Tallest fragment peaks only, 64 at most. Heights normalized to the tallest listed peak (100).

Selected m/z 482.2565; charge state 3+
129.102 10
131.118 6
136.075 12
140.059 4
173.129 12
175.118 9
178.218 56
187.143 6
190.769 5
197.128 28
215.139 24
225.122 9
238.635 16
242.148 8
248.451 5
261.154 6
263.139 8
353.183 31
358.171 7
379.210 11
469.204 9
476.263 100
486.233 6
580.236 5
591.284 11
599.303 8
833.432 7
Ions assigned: y1 (175.118) | y3 (379.210) | y4 (476.263) | y4^2 (238.635) | y5 (591.284) | y6 (833.432) | b2-H2O (225.122) | b3-H2O (353.183) | a2 (215.139) | IQ internal (242.148) | K(gg)D internal (358.171) | QK(gg)D internal (486.233)
Proposed sequence: EIQLQK(gg)DPGFR
Certainty: near certain
Chemical formula: C63H101N19O20 | Calculated monoisotopic mass: 1443.7470 Da | Explained intensity: 57% | Bonds covered: 5 of 10 | Protein's organism: Homo sapiens | Observed mass: 1443.748 Da | Order not shown by the fragments: E1-Q5, G9-F10

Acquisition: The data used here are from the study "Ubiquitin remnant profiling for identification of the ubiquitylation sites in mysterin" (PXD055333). The biological source of the sample is Homo sapiens. The protease used was trypsin. Mass spectrometer Orbitrap Fusion Lumos, fragmentation HCD.